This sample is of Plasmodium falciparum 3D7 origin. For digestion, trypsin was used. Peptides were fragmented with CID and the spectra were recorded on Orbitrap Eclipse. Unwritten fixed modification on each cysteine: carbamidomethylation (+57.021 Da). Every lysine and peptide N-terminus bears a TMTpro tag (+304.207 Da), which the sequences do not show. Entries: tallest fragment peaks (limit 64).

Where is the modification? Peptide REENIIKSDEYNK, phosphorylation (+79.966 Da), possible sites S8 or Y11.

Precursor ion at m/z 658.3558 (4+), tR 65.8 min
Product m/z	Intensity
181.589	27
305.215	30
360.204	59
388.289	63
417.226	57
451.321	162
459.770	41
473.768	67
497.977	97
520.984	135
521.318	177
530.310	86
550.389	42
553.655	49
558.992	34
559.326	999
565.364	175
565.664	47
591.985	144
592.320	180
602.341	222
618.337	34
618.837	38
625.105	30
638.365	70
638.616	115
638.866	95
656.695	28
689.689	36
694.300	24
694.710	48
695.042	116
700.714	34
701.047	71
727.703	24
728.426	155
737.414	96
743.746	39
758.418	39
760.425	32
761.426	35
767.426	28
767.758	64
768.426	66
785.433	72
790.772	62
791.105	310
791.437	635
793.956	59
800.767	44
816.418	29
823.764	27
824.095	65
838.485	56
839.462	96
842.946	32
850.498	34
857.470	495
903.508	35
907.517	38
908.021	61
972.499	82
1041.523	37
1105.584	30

b9^3 at 591.985, y3 at 728.426 and y4 at 857.470: consistent with S8, not with Y11. The peptide is REENIIKS(+79.97)DEYNK, with the modification on S8.

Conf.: 99%
Peak assignments: 305.215 [intact tag], 360.204 [b3^2], 417.226 [b4^2], 451.321 [y1], 473.768 [b5^2], 497.977 [b7^3], 530.310 [b6^2], 565.364 [y2], 591.985 [b9^3], 592.320 [b9^3+i], 728.426 [y3], 737.414 [y7-H3PO4^2], 793.956 [y8-H3PO4^2], 816.418 [b4-NH3], 838.485 [b9-H3PO4^2], 839.462 [y4-H2O], 842.946 [y8^2], 850.498 [y9-H3PO4^2], 857.470 [y4], 907.517 [y10-H3PO4^2], 908.021 [y10-H3PO4^2+i], 972.499 [y5], 1041.523 [y6-H3PO4]